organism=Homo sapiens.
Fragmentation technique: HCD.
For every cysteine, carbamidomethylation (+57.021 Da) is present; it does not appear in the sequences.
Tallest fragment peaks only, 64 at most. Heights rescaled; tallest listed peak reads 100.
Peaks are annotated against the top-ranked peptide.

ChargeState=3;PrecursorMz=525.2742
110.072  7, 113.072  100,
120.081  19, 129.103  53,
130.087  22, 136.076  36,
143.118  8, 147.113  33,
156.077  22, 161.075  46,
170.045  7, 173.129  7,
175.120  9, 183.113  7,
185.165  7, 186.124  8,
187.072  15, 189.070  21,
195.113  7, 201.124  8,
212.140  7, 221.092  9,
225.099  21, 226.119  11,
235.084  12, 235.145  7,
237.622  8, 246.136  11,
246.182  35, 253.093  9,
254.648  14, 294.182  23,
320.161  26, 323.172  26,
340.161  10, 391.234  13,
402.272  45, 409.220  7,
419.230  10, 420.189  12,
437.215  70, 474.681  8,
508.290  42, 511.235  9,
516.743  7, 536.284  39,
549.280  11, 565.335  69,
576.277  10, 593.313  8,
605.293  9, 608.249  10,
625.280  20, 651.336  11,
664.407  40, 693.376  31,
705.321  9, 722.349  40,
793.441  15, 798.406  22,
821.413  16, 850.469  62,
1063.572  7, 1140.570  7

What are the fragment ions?
129.103: y_1-H2O
130.087: y_1-NH3
136.076: Imm-Y
147.113: y_1
161.075: a_2
173.129: y_3++
189.070: b_2
246.182: y_2
320.161: int(VYG)
323.172: int(PPQ)
340.161: int(PQN)
402.272: y_4
419.230: int(VYGV)
437.215: int(PPQN)
511.235: b_5
536.284: int(PPQNV)
565.335: y_5
608.249: b_6-NH3
625.280: b_6
664.407: y_6
693.376: y_13++
793.441: y_7
850.469: y_8
1063.572: y_10

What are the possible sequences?
GMPPQNVGEVYGVVK
Match confidence: 0.99

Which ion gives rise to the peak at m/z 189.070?
m/z 189.070 corresponds to b_2, i.e. the first 2 residues (GM), charge 1+.